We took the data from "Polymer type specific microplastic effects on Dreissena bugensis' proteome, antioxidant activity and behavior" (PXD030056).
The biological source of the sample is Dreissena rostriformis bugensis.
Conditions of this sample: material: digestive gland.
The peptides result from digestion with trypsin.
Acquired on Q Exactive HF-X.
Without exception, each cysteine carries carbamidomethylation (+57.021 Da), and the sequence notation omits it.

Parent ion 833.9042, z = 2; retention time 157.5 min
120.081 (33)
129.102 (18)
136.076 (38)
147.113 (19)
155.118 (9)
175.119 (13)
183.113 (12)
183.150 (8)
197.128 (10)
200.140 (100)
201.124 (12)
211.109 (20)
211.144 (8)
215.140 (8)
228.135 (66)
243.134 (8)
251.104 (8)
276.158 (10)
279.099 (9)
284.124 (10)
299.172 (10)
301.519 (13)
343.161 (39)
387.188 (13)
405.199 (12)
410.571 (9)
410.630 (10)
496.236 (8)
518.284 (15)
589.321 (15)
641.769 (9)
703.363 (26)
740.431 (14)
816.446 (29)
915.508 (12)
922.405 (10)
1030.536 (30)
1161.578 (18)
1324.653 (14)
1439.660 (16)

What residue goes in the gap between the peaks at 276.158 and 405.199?
The spacing comes out at 129.041. That corresponds to glutamate (E), residue mass 129.043.

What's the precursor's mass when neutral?
1665.794 Da, which is the difference m/z − 1.00728 multiplied by 2.

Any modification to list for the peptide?
The answer is no.

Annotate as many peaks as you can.
a2: 200.140
b2: 228.135
b3: 343.161
Imm-Y: 136.076
y9: 1030.536
y7: 816.446
y6: 703.363
b2-NH3: 211.109
y1: 147.113
y10: 1161.578
y1-H2O: 129.102
y12: 1439.660
y4: 518.284
y5: 589.321
y11: 1324.653
y3-H2O: 387.188
y3: 405.199
y8: 915.508
int(LNA): 299.172
y2: 276.158
int(DY): 279.099
int(DY-CO): 251.104
int(LE-CO): 215.140
int(LE): 243.134

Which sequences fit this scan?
{"NLDYMDVLNALEEK": "99%"}